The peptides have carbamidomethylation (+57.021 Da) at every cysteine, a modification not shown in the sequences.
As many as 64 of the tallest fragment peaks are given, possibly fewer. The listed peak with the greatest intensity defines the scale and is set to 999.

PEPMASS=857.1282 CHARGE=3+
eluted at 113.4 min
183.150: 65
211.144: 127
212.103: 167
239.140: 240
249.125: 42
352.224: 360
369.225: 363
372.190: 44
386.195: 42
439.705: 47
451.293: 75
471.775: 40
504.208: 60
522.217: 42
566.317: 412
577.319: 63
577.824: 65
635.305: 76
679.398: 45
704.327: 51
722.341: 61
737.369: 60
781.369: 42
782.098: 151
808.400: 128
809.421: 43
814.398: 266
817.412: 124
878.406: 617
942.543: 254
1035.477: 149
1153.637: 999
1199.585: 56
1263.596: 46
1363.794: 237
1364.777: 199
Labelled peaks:
  369.225 y3+ +PPR
  942.543 y8+
  471.775 y8++
  1153.637 y10+ +PN
  577.319 y10++
  522.217 b5+
  635.305 b6+ +L
  722.341 b7+ +S
  504.208 b5-H2O+
  704.327 b7-H2O+
  817.412 b8-H2O+
  249.125 a2+
  183.150 PL-CO internal
  211.144 PL internal
  212.103 NP internal
  372.190 SGLN internal
  577.824 y10++ M+1
Assignment: [Acetyl]-FSTSGLSISGLNPLPNPSYLLPPR, 0.35

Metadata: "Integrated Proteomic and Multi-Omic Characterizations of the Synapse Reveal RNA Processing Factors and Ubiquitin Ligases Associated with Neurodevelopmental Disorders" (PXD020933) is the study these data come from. Species in the dataset: Homo sapiens and Mus musculus. Sample conditions: strain: hiPSC-derived induced neurons; material: induced neurons; time: 3 weeks; extract: postsynaptic density fraction. The protease used was trypsin. Instrument used: Q Exactive. Fragmentation used: HCD.